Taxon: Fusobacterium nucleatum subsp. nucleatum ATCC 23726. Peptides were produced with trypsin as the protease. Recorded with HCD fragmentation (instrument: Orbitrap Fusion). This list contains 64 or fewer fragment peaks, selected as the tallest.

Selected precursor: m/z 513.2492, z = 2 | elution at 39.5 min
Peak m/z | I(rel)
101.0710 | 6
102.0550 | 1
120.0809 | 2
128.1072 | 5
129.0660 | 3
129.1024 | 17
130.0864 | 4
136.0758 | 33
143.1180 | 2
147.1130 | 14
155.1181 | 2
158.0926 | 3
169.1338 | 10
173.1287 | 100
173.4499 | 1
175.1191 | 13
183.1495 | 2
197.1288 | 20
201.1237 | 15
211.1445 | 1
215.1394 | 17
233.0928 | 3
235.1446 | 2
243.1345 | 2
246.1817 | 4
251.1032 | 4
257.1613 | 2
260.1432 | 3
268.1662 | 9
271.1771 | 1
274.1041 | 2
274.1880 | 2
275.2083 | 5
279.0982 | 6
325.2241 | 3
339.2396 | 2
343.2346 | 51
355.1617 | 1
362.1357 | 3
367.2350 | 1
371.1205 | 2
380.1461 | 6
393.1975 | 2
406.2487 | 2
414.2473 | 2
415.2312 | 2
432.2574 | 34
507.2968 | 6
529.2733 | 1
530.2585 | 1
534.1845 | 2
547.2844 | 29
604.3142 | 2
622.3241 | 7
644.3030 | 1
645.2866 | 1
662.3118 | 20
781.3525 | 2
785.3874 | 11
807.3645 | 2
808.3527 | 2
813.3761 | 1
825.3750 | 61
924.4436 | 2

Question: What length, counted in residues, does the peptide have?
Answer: It contains 9 residues.

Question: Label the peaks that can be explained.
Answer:
175.1191  y1
274.1880  y2
432.2574  y4
547.2844  y5
662.3118  y6
825.3750  y7
924.4436  y8
201.1237  b2
158.0926  y1-NH3
257.1613  y2-NH3
414.2473  y4-H2O
415.2312  y4-NH3
529.2733  y5-H2O
530.2585  y5-NH3
644.3030  y6-H2O
645.2866  y6-NH3
807.3645  y7-H2O
808.3527  y7-NH3
173.1287  a2
251.1032  int YD-CO
274.1041  int DGT
279.0982  int YD
136.0758  imm(Y)

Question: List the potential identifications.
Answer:
#1 TVYDDGTVR, probability 0.90
#2 TVYDDGSIR, probability 0.05

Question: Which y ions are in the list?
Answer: y1, y2, y4, y5, y6, y7 and y8.